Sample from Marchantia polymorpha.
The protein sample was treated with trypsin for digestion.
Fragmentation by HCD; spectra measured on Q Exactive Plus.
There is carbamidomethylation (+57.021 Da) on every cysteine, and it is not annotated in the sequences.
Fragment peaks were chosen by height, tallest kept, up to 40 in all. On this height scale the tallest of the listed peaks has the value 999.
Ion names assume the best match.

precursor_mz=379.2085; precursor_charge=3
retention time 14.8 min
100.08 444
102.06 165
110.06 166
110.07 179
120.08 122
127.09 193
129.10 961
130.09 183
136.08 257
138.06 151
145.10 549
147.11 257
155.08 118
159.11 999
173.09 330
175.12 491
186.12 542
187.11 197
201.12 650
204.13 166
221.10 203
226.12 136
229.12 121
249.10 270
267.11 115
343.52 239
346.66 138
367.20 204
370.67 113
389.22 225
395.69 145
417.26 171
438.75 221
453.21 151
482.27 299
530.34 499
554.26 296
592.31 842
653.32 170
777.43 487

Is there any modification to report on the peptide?
No, there is none to report.

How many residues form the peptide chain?
11 amino acid residues.

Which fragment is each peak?
ion	m/z
y1-H2O	129.10
y5	592.31
a2	145.10
y2-H2O	186.12
y7	777.43
b2	173.09
y9^2	482.27
immonium Y	136.08
y1	147.11
y7^2	389.22
y8^2	438.75
y3	367.20
y2-NH3	187.11
y1-NH3	130.09
y2	204.13
b2-H2O	155.08

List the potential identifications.
- ATSVGKPQYGK: secure, 99%

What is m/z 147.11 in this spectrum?
The m/z 147.11 peak is y1, meaning the last residue (K), charge 1+.

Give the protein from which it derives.
Beta-amylase (AXG93_4346s1230, A0A176WRX4), residues 217 to 227.